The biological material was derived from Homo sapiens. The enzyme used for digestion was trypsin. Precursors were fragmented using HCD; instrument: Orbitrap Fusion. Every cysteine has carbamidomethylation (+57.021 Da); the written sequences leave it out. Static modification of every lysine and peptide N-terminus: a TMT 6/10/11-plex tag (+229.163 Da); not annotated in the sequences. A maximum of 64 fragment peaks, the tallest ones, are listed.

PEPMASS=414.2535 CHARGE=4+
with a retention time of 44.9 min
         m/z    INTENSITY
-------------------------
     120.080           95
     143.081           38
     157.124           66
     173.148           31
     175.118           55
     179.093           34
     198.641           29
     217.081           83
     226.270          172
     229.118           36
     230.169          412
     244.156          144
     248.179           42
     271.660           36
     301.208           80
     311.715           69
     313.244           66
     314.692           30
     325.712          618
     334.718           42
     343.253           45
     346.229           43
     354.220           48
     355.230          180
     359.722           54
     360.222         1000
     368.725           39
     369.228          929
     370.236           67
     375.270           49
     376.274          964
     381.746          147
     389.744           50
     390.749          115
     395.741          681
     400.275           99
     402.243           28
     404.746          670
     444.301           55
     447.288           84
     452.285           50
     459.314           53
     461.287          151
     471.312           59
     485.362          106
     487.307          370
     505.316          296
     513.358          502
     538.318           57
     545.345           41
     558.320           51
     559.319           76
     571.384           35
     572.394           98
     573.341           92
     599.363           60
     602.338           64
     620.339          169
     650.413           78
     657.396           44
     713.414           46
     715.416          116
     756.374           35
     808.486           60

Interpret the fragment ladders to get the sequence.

The neutral mass is 1652.985 Da for the 4+ precursor at m/z 414.2535.

y-ion ladder, read starting at the C-terminus, from H2O plus a proton (19.018):
y1 376.274: +357.256 = K(+229.16)
y2 505.316: +129.042 = E
y3 620.339: +115.023 = D
MH+ - last y ion: 1033.65 = a gap, left open

The b ladder begins at 1.007 (a proton) and is read from the N-terminus:
b1 343.253: +342.246 = L/I with the terminal +229.16
b2 400.275: +57.022 = G
b3 513.358: +113.083 = L/I
b4 650.413: +137.055 = H
b6 808.486: +158.073 = a gap that could be A + S, or G + T

Between the cleavages of b 808.486 and y 620.339, by the precursor mass: 226.17 = perhaps L/I + L/I

From these steps alone: LGLH(158.073 Da)(226.17 Da)DEK. L = Leu or Ile.

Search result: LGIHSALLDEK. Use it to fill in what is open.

Gap 158.073 -> SA (158.069)
Gap 226.17 -> LL (226.168)
Peptide mass: 1652.987 Da (calculated).

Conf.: 99%
Peaks accounted for: 229.118 (int. LD), 230.169 (whole tag), 244.156 (y2-H2O^2), 325.712 (b4^2), 343.253 (b1), 360.222 (b5-H2O^2), 369.228 (b5^2), 376.274 (y1), 395.741 (b6-H2O^2), 400.275 (b2), 404.746 (b6^2), 452.285 (b7-H2O^2), 461.287 (b7^2), 485.362 (a3), 487.307 (y2-H2O), 505.316 (y2), 513.358 (b3), 602.338 (y3-H2O), 620.339 (y3), 650.413 (b4), 715.416 (y4-H2O), 808.486 (b6)